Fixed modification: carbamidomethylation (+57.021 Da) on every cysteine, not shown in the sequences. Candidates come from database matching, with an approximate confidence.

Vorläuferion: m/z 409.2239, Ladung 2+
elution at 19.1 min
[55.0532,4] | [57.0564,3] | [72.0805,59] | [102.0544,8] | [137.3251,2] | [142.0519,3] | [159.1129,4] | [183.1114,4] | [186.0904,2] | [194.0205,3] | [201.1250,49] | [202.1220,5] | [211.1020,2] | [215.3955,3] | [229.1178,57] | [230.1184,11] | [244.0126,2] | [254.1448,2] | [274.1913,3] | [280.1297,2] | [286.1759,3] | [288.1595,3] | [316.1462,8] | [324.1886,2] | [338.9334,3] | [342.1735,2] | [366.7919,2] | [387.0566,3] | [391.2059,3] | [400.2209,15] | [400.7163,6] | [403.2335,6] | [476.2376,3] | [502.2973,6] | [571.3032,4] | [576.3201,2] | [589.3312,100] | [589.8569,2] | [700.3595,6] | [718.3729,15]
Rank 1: VESVEVR [very high, 99%]
Elemental formula: C34H60N10O13; Mass error: -1.1 ppm; Intensity explained: 84%; Cleavages seen: 5 of 6; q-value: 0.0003; Species: Haloferax mediterranei; Neutral mass: 816.433 Da
Explained peaks:
y5: 589.3312
imm V: 72.0805
b2: 229.1178
a2: 201.1250
y6: 718.3729
prec-18^2: 400.2209
b2 13C: 230.1184
b3: 316.1462
imm E: 102.0544
y3: 403.2335
y6-18: 700.3595
prec-17^2: 400.7163
y4: 502.2973
a3: 288.1595
y2: 274.1913

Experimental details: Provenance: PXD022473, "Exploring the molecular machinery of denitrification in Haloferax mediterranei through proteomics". The sample was sourced from Haloferax mediterranei ATCC 33500. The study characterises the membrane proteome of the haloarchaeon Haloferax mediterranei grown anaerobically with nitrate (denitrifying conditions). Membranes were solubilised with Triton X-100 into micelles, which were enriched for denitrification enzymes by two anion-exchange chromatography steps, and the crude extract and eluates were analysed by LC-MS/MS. Sample details: strain: R-4 (ATCC 33500); material: membrane fraction (detergent micelles); genotype: wild type; treatment: anaerobic with 50 mM nitrate (denitrifying); time: 6 days anaerobic incubation; medium: 20% salt water with 0.5% yeast extract; extract: Triton X-100 solubilised membrane proteins; method: reversed-phase peptide LC, positive ESI QTOF, Auto MS/MS. Proteolysis was carried out with trypsin. Dissociation method: CID.